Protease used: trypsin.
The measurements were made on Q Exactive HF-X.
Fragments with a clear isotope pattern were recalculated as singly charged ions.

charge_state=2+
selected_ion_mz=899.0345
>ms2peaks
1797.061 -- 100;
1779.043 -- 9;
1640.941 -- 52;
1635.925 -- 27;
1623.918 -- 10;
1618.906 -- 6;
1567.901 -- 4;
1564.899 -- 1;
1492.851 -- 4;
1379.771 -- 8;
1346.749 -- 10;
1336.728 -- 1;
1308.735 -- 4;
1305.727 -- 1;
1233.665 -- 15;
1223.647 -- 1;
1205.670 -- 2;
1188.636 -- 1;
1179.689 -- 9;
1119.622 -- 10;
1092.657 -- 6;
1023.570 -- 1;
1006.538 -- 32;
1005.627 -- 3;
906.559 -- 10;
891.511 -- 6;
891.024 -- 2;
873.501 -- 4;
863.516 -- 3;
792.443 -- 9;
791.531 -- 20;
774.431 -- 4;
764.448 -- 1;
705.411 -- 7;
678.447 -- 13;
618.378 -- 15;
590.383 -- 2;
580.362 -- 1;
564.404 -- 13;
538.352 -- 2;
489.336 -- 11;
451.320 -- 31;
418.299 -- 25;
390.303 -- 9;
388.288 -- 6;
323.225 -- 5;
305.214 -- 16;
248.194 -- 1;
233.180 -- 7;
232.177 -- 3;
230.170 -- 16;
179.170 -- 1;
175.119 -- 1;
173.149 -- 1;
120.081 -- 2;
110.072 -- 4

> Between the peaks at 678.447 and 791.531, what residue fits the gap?
Spacing 113.084 -> leucine or isoleucine (L/I), residue mass 113.084.

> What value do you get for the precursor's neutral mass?
With 1.00728 as the proton mass, (m/z − 1.00728) × 2 = 1796.054 Da.

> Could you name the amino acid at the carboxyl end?
K, lysine.

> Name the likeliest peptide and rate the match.
1. [+304.2071]-LAESSVDLNLK[+304.2071] 99%

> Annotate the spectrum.
451.320: y1 +K[+304.2071], 564.404: y2 +L, 678.447: y3 +N, 791.531: y4 +L, 906.559: y5 +D, 1005.627: y6 +V, 1092.657: y7 +S, 1179.689: y8 +S, 1308.735: y9 +E, 1379.771: y10 +A, 418.299: b1 +[+304.2071]-L, 489.336: b2 +A, 618.378: b3 +E, 705.411: b4 +S, 792.443: b5 +S, 891.511: b6 +V, 1006.538: b7 +D, 1119.622: b8 +L, 1233.665: b9 +N, 1346.749: b10 +L, 774.431: b5-18, 873.501: b6-18, 390.303: a1, 590.383: a3, 764.448: a5, 863.516: a6, 1205.670: a9, 1797.061: p, 305.214: whole tag

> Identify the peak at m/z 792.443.
At m/z 792.443: b5, corresponding to the first 5 residues (LAESS), charge 1+.

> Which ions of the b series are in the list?
b1, b2, b3, b4, b5, b6, b7, b8, b9 and b10.

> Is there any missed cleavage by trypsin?
Missed cleavages: none.

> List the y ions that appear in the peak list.
y1, y2, y3, y4, y5, y6, y7, y8, y9 and y10.